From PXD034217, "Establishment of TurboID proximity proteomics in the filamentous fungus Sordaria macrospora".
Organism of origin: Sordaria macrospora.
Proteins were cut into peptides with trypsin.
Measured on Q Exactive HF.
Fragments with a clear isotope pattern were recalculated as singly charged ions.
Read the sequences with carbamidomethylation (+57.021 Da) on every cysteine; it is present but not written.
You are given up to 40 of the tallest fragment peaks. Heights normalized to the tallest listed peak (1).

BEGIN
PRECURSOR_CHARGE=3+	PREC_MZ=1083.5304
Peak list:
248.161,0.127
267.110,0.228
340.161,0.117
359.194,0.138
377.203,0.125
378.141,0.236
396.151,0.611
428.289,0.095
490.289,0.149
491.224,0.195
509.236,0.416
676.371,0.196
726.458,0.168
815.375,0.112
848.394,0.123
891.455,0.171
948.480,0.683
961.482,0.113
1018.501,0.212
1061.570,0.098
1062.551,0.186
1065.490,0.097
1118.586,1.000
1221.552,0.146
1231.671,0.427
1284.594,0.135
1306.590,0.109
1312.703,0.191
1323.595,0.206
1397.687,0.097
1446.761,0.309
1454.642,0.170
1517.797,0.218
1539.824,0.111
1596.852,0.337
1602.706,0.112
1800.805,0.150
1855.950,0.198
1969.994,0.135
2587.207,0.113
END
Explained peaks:
mz,ion
428.289,y4
1018.501,y9
1284.594,y11
1397.687,y12
1855.950,y16
1969.994,y17
2587.207,b22
Top hit: LTGEFIEETCVNPTFILEHPQMM[+15.9949]SPLAK, probability 45%; LTGEFIEETCVNPTFILEHPQM[+15.9949]MSPLAK, probability 45%
Organism: Sordaria macrospora